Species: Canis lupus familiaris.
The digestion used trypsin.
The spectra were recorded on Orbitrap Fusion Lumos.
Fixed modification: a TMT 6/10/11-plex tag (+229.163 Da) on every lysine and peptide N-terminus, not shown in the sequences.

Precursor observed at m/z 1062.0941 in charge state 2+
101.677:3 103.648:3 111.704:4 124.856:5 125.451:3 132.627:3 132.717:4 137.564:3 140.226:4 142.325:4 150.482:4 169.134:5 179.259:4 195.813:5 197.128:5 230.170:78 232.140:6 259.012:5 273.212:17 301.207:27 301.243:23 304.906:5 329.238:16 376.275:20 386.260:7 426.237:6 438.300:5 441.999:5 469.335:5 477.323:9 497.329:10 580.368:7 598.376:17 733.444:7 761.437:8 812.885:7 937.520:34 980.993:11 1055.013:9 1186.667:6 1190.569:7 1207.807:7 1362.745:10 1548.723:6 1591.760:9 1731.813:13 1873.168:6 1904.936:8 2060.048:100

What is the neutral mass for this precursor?
2122.174 Da, from (m/z − 1.00728) × 2.

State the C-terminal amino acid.
K (lysine).

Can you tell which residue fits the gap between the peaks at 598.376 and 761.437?
The difference is 163.061, which corresponds to tyrosine (Y), residue mass 163.063.

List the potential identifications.
APVTYPNTLPESFTK
Conf.: 99%

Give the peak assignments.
{"whole tag": 230.170, "a1": 273.212, "b1": 301.207, "y1": 376.275, "int PNTL": 426.237, "a3": 469.335, "y2": 477.323, "b3": 497.329, "b4-H2O": 580.368, "b4": 598.376, "a5": 733.444, "b5": 761.437, "y6": 937.520, "b9": 1186.667, "y10": 1362.745}

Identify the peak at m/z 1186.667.
The peak at m/z 1186.667 comes from b9, that is, the first 9 residues (APVTYPNTL), charge 1+.

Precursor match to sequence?
Against the calculated m/z of 1062.0931, the error is +1.0 ppm.

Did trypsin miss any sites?
There are none.